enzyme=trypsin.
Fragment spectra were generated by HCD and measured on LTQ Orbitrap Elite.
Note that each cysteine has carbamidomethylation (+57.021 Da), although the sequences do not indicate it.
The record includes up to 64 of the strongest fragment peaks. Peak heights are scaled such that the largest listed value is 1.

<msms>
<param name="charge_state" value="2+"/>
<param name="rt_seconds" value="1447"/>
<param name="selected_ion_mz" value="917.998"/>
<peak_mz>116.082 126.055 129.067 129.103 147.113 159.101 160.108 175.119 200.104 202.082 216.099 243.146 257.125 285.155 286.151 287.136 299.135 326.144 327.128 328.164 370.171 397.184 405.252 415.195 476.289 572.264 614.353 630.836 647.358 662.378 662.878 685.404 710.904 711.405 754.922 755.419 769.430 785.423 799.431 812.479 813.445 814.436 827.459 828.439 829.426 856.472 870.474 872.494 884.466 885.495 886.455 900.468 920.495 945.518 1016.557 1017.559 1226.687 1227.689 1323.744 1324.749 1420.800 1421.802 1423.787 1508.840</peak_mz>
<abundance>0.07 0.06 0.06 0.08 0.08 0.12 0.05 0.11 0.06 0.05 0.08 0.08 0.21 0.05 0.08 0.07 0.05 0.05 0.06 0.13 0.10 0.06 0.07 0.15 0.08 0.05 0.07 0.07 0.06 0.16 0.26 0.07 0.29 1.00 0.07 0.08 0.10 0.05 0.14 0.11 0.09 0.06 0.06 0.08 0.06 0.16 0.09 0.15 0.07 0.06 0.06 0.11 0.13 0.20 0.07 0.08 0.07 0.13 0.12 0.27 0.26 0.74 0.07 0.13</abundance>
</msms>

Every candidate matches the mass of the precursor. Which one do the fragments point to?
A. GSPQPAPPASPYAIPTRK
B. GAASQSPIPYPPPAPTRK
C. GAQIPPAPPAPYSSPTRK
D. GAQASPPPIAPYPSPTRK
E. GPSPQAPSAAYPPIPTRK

D, which is GAQASPPPIAPYPSPTRK.

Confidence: 99%
Assigned peaks:
ion	m/z
y(13)++	710.904
y(13)	1420.800
b(3)	257.125
y(8)	945.518
y(12)++	662.378
b(5)	415.195
b(4)	328.164
y(12)	1323.744
y(1)	147.113
y(9) iso1	1017.559
y(1)-H2O	129.103
int(PPPIA)	476.289
y(6)	685.404
y(9)	1016.557
int(PPPI)	405.252
y(11)	1226.687
int(QAS)	287.136
b(5)-H2O	397.184
b(2)	129.067